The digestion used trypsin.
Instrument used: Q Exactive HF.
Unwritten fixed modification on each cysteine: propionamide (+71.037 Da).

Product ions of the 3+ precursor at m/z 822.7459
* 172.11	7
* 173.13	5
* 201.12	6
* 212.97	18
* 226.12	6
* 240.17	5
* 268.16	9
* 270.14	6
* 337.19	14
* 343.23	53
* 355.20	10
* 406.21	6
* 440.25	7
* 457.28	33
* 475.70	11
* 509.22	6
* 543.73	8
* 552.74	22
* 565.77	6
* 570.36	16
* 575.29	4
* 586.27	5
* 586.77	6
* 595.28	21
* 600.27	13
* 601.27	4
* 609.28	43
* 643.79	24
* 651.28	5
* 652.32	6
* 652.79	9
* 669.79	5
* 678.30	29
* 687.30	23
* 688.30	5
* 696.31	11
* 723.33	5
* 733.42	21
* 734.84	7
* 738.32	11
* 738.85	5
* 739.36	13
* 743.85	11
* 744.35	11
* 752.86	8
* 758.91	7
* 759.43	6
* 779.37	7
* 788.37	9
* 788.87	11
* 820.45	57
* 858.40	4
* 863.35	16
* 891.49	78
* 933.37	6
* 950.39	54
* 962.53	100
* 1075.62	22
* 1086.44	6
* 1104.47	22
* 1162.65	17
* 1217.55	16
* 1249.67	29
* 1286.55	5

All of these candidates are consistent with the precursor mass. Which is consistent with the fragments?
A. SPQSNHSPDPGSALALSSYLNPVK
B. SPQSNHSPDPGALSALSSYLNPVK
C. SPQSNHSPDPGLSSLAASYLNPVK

C.

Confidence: confident
Assignments:
int LS-CO	173.13
int LS	201.12
int PQ	226.12
int PGL	268.16
y3	343.23
int PGLS	355.20
y4-NH3	440.25
y4	457.28
b9²⁺	475.70
b11-H2O²⁺	543.73
b11²⁺	552.74
y5	570.36
b12-H2O²⁺	600.27
b12²⁺	609.28
b13-H2O²⁺	643.79
b6	651.28
b13²⁺	652.79
b14-H2O²⁺	687.30
b14²⁺	696.31
y6	733.42
b7	738.32
b15-H2O²⁺	743.85
b15²⁺	752.86
b16-H2O²⁺	779.37
b16²⁺	788.37
b16²⁺ M+1	788.87
y7	820.45
b18-H2O²⁺	858.40
y8	891.49
b9-NH3	933.37
b9	950.39
y9	962.53
y10	1075.62
b11	1104.47
y11	1162.65
b12	1217.55
y12	1249.67